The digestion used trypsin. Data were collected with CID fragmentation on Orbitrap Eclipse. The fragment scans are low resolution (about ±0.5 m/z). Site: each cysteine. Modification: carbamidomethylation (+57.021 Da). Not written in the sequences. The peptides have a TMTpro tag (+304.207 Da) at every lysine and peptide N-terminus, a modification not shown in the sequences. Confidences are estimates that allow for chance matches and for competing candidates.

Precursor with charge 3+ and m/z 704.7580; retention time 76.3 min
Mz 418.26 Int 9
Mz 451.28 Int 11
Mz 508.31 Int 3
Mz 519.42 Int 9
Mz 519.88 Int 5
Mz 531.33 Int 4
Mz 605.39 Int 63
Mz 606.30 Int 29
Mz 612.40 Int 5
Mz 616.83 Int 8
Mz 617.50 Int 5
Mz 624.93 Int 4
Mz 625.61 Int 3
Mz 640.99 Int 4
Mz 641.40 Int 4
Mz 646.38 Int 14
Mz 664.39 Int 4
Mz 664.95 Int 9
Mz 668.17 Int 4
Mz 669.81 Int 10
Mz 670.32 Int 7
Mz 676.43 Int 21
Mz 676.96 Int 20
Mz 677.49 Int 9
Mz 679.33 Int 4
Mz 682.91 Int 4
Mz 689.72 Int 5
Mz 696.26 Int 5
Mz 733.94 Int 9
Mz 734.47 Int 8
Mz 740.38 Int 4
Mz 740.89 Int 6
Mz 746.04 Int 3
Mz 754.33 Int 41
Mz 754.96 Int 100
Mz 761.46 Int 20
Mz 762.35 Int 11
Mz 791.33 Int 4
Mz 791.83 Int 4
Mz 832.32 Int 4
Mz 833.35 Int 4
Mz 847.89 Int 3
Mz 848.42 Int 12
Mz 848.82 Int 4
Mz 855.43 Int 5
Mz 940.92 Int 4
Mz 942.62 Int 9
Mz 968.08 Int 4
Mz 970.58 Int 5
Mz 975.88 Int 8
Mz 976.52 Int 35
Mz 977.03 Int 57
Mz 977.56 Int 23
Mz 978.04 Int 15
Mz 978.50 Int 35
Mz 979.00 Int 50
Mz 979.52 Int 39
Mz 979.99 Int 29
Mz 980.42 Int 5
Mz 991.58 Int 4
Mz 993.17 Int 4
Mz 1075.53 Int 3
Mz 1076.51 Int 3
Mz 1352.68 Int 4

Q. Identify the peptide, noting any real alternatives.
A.
1) LLDDAGWKPGK - 99%

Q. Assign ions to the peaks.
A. {"451.28": "y1", "508.31": "y2", "605.39": "y3", "519.42": "y4^2", "612.40": "y5^2", "640.99": "y6^2", "676.43": "y7^2", "733.94": "y8^2", "791.33": "y9^2", "848.42": "y10^2", "418.26": "b1", "531.33": "b2", "646.38": "b3", "761.46": "b4", "832.32": "b5", "1075.53": "b7", "754.33": "b8^2", "606.30": "y3 iso1", "762.35": "b4 iso1"}

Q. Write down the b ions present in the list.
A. b1, b2, b3, b4, b5, b7 and b8.